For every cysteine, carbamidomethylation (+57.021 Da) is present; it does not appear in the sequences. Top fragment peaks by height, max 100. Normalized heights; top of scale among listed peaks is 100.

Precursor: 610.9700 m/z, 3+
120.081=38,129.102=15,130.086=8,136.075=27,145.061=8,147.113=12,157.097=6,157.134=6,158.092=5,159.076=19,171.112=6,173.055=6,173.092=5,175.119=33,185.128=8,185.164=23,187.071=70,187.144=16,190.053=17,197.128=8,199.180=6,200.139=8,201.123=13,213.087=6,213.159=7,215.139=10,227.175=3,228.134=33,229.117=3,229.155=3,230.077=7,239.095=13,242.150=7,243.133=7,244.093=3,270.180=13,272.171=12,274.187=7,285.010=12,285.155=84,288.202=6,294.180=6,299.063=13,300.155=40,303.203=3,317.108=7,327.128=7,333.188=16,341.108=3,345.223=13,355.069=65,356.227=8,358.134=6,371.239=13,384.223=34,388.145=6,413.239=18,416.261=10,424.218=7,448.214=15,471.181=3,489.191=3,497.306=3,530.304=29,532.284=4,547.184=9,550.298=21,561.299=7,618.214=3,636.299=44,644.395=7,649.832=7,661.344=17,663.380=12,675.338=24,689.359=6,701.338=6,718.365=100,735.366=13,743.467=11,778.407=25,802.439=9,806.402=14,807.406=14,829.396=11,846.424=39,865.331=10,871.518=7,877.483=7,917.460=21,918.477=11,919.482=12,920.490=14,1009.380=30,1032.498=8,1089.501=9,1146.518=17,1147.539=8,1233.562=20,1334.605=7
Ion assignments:
| m/z | ion |
|---|---|
| 175.119 | y1 +R |
| 274.187 | y2 +V |
| 345.223 | y3 +A |
| 416.261 | y4 +A |
| 530.304 | y5 +N |
| 661.344 | y6 +M |
| 718.365 | y7 +G |
| 846.424 | y8 +Q |
| 917.460 | y9 +A |
| 1089.501 | y11 +GD |
| 1233.562 | y13 +SG |
| 1334.605 | y14 +T |
| 228.134 | b2 +(carb)-AI |
| 285.155 | b3 +G |
| 384.223 | b4 +V |
| 497.306 | b5 +L |
| 158.092 | y1-NH3 |
| 701.338 | y7-NH3 |
| 829.396 | y8-NH3 |
| 200.139 | a2 |
| 356.227 | a4 |
| 230.077 | internal-GGD |
| 242.150 | internal-AAV |
| 244.093 | internal-GDA |
| 270.180 | internal-IGV |
| 317.108 | internal-SGGD |
Peptide candidates:
#1 (carb)-AIGVLTSGGDAQGMNAAVR | high, 99%
Chemical formula: C74H127N25O27S
Monoisotopic mass: 1829.9054 Da
Share of listed intensity explained: 35%
Precursor neutral mass: 1829.888 Da

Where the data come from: Sample organism: Homo sapiens. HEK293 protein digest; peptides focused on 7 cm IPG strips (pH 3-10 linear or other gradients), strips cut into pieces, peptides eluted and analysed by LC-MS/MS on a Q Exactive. Conditions of this sample: run type: fraction series; strain: HEK293; material: cells; dose: 250 µg peptide; fraction: 01. Proteins were cut into peptides with trypsin. Peptides were fragmented with HCD.